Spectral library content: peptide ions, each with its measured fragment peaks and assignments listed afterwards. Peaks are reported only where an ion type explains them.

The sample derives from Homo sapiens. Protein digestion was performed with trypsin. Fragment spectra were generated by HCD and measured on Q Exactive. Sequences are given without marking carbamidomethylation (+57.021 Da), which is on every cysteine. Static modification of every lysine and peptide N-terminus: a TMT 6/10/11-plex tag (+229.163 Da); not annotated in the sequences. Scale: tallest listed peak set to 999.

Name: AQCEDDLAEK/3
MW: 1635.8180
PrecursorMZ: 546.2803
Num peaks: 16
230.170 614 whole tag
273.212 88 a1
301.207 260 b1
376.276 931 y1
401.270 81 a2
429.266 635 b2
487.308 123 y2-H2O
505.319 668 y2
561.301 115 a3
576.355 787 y3
589.297 266 b3
689.437 79 y4
690.343 62 a4
718.338 125 b4
833.366 179 b5
948.393 999 b6
Confidence: almost certain

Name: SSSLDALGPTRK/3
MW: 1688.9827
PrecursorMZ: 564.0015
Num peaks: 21
230.170 999 whole tag
317.202 128 b1
357.229 147 y4-NH3²⁺
376.276 407 y1
385.739 209 y5-NH3²⁺
394.254 99 y5²⁺
404.234 50 b2
486.314 879 y7²⁺
491.267 187 b3
515.350 107 y2-NH3
604.349 143 b4
616.398 125 y3-NH3
687.399 49 y11²⁺
687.899 74 y11²⁺ iso1
713.449 162 y4-NH3
719.377 971 b5
770.472 294 y5-NH3
787.498 120 y5
790.415 464 b6
903.503 100 b7
960.522 51 b8
Confidence: almost certain

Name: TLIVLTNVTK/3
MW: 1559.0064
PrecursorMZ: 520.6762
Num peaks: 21
216.098 67 int(TN)
230.170 264 whole tag
315.167 31 int(TNV)
331.218 131 b1
376.276 454 y1
416.307 79 a2
426.291 30 b2-H2O
444.302 523 b2
477.324 872 y2
529.392 103 a3
557.386 999 b3
576.393 166 y3
628.460 67 a4
656.455 819 b4
673.409 58 y4-NH3
690.437 115 y4
769.539 167 b5
774.457 56 y5-NH3
791.483 61 y5
852.575 83 b6-H2O
870.588 32 b6
Confidence: almost certain

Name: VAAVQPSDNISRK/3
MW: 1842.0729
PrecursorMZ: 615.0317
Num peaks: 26
171.113 57 int(AV)
228.134 92 int(VQ)
230.170 999 whole tag
242.150 58 int(AAV)
301.244 232 a1
329.238 317 b1
376.275 329 y1
400.276 295 b2
414.162 60 int(PSDN)
423.771 608 y5²⁺
471.313 544 b3
542.386 76 a4
570.381 377 b4
573.327 175 y8²⁺
602.382 226 y3-NH3
609.357 99 precursor-NH3³⁺
628.844 96 y9-NH3²⁺
698.441 348 b5
722.408 87 y11²⁺
757.929 232 y12²⁺
846.534 78 y5
997.556 82 b8
1128.622 94 y8-NH3
1145.647 403 y8
1256.680 73 y9-NH3
1273.708 58 y9
Confidence: almost certain